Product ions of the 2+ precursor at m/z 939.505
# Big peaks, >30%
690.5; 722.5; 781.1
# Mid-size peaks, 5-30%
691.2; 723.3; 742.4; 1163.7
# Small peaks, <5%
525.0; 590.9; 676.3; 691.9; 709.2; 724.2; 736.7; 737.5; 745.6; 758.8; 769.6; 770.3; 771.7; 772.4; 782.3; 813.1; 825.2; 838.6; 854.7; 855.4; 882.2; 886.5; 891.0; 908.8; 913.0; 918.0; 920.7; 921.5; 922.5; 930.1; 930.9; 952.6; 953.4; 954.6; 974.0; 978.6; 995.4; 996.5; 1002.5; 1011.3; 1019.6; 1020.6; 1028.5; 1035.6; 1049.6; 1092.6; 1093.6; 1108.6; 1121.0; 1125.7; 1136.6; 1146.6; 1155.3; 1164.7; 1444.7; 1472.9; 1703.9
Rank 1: AMDAPLVAGGPRPGTGAIAR (fairly confident, 90%)
Calculated monoisotopic mass: 1876.9942 Da; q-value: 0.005; Protein match: Uncharacterized protein (CHLRE_10g423800v5, A8ICD8); Location: 558-577; Protein's organism: Chlamydomonas reinhardtii; Neutral mass: 1876.995 Da
Peak labels:
742.4  y8
745.6  y16++
781.1  y17++
838.6  y18++
769.6  b8
1136.6  b12
1035.6  y11-NH3
1092.6  y12-NH3
1163.7  y13-NH3
1472.9  y16-NH3
855.4  a10
952.6  a11
1093.6  y12-NH3 isotope
1164.7  y13-NH3 isotope

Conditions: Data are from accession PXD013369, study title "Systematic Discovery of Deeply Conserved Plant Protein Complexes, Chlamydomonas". The sample material stems from Chlamydomonas reinhardtii. The sample: run type: fraction series; strain: UTEX 2337 (cell wall-less); material: whole cells; extract: nuclear extract (CelLytic PN kit); method: size exclusion fractionation (BioSep-SEC-s4000), Orbitrap Fusion; fraction: 14. The digesting enzyme was trypsin. Low-resolution MS/MS; allow 0.5 m/z on fragment masses.